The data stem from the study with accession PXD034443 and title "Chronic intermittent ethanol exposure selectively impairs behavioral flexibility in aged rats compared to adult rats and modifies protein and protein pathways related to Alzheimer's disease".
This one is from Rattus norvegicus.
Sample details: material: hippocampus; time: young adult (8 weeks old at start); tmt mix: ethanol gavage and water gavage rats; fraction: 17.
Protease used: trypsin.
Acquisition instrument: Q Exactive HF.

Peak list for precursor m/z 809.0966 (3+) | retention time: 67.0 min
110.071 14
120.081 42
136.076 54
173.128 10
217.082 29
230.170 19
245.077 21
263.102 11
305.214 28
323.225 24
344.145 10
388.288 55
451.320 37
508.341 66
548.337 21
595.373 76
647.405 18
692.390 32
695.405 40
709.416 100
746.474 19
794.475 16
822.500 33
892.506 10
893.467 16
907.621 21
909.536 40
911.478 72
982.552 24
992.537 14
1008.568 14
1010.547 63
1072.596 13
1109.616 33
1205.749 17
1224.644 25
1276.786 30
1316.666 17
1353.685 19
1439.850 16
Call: TDFDK(+304.21)VVDEYSLNSGK(+304.21)
Estimated confidence: very high, 99%
Other possibilities: none
Calculated mass: 2424.2670 Da
Share of listed intensity explained: 82%
Organism: Rattus norvegicus
Order taken from the database: T1-D2, F3-K5
Interpreted peaks: y1 at 451.320, y2 at 508.341, y3 at 595.373, y4 at 709.416, y5 at 822.500, y6 at 909.536, y7 at 1072.596, y9 at 1316.666, b2 at 217.082, b5 at 911.478, b6 at 1010.547, b7 at 1109.616, b8 at 1224.644, b9 at 1353.685, y4-NH3 at 692.390, y6-NH3 at 892.506, b5-H2O at 893.467, b6-H2O at 992.537, a6 at 982.552, DE internal at 245.077, DF internal at 263.102, VDE internal at 344.145, DK(+304.21) internal at 548.337, DK(+304.21)V internal at 647.405, FDK(+304.21) internal at 695.405, DK(+304.21)VV internal at 746.474, FDK(+304.21)V internal at 794.475, immonium F at 120.081, immonium Y at 136.076, cleaved tag at 305.214